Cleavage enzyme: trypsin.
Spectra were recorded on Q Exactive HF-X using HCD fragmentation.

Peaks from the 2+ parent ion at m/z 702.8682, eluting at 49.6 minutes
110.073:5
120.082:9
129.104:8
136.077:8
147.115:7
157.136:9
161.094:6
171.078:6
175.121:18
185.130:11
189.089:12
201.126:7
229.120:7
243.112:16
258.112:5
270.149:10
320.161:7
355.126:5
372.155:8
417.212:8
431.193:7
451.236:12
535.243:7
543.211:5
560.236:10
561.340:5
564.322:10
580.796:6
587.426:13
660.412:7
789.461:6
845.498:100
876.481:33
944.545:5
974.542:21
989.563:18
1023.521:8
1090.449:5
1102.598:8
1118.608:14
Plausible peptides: {"STNQEPALLFER": "near certain"}
Molecular formula: C61H97N17O21
Precursor mass error: +12.3 ppm
Explained intensity: 58%
Backbone bonds with an ion: 7 of 11
Measured neutral mass: 1403.722 Da
Ion assignments:
- 120.08: F immonium
- 157.14: internal-AL-CO
- 161.09: a2
- 171.08: b2-H2O
- 175.12: y1
- 185.13: internal-AL
- 189.09: b2
- 243.11: internal-NQ
- 258.11: internal-QE
- 372.16: internal-NQE
- 431.19: b4
- 451.24: y3
- 543.21: b5-NH3
- 560.24: b5
- 564.32: y4
- 845.50: y7
- 974.54: y8
- 1102.60: y9